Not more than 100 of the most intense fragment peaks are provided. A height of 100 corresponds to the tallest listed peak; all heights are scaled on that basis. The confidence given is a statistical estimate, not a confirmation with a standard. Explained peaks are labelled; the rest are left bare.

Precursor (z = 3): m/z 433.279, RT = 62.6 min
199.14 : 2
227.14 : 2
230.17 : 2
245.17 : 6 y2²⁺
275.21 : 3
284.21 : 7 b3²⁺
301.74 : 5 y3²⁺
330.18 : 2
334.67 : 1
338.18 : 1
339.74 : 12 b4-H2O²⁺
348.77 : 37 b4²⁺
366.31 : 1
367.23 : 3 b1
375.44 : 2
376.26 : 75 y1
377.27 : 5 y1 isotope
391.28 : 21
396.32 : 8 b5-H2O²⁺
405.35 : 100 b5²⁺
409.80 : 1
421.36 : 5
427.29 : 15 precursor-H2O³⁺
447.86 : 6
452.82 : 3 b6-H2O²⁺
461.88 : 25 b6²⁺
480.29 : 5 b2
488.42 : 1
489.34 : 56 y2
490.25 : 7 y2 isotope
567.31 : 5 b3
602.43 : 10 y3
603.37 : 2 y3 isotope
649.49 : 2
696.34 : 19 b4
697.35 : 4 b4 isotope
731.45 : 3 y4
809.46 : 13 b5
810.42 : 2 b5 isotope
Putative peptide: (tmt)-HLSELLK(tmt) (prob. 90%); or (tmt)-IHSEILK(tmt) (prob. 5%)
More than one sequence is compatible with the scan.
Modifications: a TMT 6/10/11-plex tag on the N-terminus and a TMT 6/10/11-plex tag on K7
Elemental formula: C54[13C]8H106N12[15N]2O15
Intensity explained: 89%

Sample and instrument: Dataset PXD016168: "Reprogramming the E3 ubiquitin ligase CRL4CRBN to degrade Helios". Taxon: Homo sapiens. The protein sample was treated with trypsin for digestion. The fragmentation method was CID, and the measurements were made on Orbitrap Fusion Lumos. Fragment m/z values are accurate only to about 0.5.